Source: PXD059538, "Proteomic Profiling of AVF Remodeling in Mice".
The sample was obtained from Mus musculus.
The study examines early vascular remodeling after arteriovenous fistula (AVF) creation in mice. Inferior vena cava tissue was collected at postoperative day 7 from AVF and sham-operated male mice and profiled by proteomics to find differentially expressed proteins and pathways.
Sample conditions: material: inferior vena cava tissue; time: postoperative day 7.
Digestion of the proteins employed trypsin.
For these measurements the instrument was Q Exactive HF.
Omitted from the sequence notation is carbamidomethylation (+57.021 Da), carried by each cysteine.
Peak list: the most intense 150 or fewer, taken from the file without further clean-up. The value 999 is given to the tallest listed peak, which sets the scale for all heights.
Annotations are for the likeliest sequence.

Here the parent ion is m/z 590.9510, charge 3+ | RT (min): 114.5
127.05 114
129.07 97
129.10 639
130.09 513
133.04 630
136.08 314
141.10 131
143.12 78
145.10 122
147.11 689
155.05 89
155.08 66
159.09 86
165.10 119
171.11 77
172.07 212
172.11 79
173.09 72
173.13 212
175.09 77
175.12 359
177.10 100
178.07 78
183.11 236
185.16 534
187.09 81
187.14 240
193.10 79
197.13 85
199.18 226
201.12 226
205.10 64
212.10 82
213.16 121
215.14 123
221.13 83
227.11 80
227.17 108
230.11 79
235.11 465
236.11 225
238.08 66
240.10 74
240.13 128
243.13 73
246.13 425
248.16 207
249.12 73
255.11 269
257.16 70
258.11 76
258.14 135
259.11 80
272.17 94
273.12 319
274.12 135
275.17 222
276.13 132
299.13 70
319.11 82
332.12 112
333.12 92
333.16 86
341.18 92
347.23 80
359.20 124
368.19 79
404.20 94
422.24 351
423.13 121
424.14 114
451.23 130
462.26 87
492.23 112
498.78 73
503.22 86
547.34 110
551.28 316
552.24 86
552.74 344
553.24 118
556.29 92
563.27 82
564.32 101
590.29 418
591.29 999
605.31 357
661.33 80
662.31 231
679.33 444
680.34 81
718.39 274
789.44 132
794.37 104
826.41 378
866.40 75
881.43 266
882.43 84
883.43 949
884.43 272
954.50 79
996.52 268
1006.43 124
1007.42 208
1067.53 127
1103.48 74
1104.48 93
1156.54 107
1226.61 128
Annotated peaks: y1-H2O at 129.10 | y1-NH3 at 130.09 | immonium C(cam) at 133.04 | y1 at 147.11 | b2-NH3 at 155.05 | b2 at 172.07 | b3-H2O at 255.11 | y2-H2O at 257.16 | y2-NH3 at 258.14 | b3 at 273.12 | b3 13C at 274.12 | y2 at 275.17 | b4-H2O at 368.19 | y3 at 422.24 | y4 at 551.28 | y5-H2O at 661.33 | y5-NH3 at 662.31 | y5 at 679.33 | y5 13C at 680.34 | y6 at 826.41 | y7-NH3 at 866.40 | y7 at 883.43 | y7 13C at 884.43 | y8 at 996.52 | y9 at 1156.54
Candidates, best first:
* GNTLTQCLGFQEFQK [very likely, 90%]
Modifications: only the fixed ones | Mass error: -5.4 ppm | Explained intensity: 37% | Backbone bonds with an ion: 11 of 14 | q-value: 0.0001 | Neutral mass: 1769.831 Da | Order taken from the database: G1-N2, L4-Q6